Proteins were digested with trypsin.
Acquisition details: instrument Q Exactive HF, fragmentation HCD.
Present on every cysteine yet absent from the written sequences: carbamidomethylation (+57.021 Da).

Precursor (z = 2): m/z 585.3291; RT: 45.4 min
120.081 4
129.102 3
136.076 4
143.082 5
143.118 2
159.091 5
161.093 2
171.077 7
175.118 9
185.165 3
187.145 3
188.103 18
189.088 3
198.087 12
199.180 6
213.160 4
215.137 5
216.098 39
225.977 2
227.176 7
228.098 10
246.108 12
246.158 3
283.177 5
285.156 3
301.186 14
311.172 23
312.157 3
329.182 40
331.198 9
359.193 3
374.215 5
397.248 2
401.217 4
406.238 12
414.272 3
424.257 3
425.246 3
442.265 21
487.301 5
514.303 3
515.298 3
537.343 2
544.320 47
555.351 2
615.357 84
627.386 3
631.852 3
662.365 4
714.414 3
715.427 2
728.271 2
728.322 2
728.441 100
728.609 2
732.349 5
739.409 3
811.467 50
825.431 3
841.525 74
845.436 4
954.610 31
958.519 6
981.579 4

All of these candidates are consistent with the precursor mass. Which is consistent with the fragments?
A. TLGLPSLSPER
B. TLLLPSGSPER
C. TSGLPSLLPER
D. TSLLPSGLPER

Final answer: C, TSGLPSLLPER. The counts of b and y ions that match are 3 for A, 3 for B, 11 for C and 5 for D.

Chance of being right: 0.99
Matched peaks:
a(2)	161.093
b(2)-H2O	171.077
y(1)	175.118
b(2)	189.088
b(3)-H2O	228.098
b(3)	246.108
a(4)	331.198
b(4)	359.193
y(3)	401.217
y(7)²⁺	406.238
y(4)	514.303
y(5)	627.386
y(6)	714.414
y(7)	811.467
y(9)	981.579
Probable second peptide in the scan: NTLLIAGLQAR/2 at m/z 585.35, with b(2) 216.098, y(2) 246.158, b(3) 329.182, y(3) 374.215, b(4) 442.265, y(4) 487.301, y(5) 544.320, b(5) 555.351, y(6) 615.357, y(7) 728.441, y(8) 841.525, y(9) 954.610